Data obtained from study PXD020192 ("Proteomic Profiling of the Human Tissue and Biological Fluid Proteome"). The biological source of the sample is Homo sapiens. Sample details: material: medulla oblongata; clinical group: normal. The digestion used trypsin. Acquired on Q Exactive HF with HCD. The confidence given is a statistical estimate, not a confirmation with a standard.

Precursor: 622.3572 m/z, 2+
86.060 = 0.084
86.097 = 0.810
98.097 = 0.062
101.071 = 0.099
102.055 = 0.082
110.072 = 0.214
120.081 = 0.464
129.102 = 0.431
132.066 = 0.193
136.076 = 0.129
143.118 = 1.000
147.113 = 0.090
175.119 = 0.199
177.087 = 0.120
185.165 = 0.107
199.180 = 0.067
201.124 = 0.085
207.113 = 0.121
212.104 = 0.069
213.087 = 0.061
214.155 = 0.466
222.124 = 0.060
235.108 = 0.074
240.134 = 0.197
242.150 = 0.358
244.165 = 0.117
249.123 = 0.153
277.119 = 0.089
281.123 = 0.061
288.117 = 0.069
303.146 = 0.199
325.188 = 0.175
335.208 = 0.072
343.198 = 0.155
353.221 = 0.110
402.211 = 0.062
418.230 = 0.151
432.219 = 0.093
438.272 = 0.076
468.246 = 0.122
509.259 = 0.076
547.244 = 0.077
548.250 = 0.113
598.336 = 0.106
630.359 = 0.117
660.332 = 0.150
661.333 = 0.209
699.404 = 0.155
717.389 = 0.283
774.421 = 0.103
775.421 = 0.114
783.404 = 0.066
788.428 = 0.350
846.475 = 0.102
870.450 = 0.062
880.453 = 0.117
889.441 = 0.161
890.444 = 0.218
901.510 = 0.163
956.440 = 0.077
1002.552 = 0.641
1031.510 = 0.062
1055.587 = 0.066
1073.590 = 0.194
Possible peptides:
* (+57.02)-IATLASGLEVGR (80%)
* other (20%)
Measured neutral mass: 1242.700 Da
Peak labels:
86.060 = 0.084 = ?
86.097 = 0.810 = immonium L/I
98.097 = 0.062 = ?
101.071 = 0.099 = ?
102.055 = 0.082 = immonium E
110.072 = 0.214 = ?
120.081 = 0.464 = ?
129.102 = 0.431 = ?
132.066 = 0.193 = ?
136.076 = 0.129 = ?
143.118 = 1.000 = a(1)
147.113 = 0.090 = ?
175.119 = 0.199 = y(1)
177.087 = 0.120 = ?
185.165 = 0.107 = ?
199.180 = 0.067 = ?
201.124 = 0.085 = ?
207.113 = 0.121 = ?
212.104 = 0.069 = ?
213.087 = 0.061 = ?
214.155 = 0.466 = a(2)
222.124 = 0.060 = ?
235.108 = 0.074 = ?
240.134 = 0.197 = ?
242.150 = 0.358 = b(2)
244.165 = 0.117 = ?
249.123 = 0.153 = ?
277.119 = 0.089 = ?
281.123 = 0.061 = ?
288.117 = 0.069 = ?
303.146 = 0.199 = ?
325.188 = 0.175 = b(3)-H2O
335.208 = 0.072 = ?
343.198 = 0.155 = b(3)
353.221 = 0.110 = ?
402.211 = 0.062 = ?
418.230 = 0.151 = ?
432.219 = 0.093 = ?
438.272 = 0.076 = b(4)-H2O
468.246 = 0.122 = ?
509.259 = 0.076 = ?
547.244 = 0.077 = ?
548.250 = 0.113 = ?
598.336 = 0.106 = ?
630.359 = 0.117 = y(6)
660.332 = 0.150 = ?
661.333 = 0.209 = ?
699.404 = 0.155 = ?
717.389 = 0.283 = y(7)
774.421 = 0.103 = ?
775.421 = 0.114 = ?
783.404 = 0.066 = ?
788.428 = 0.350 = y(8)
846.475 = 0.102 = ?
870.450 = 0.062 = ?
880.453 = 0.117 = ?
889.441 = 0.161 = ?
890.444 = 0.218 = ?
901.510 = 0.163 = y(9)
956.440 = 0.077 = ?
1002.552 = 0.641 = y(10)
1031.510 = 0.062 = ?
1055.587 = 0.066 = y(11)-H2O
1073.590 = 0.194 = y(11)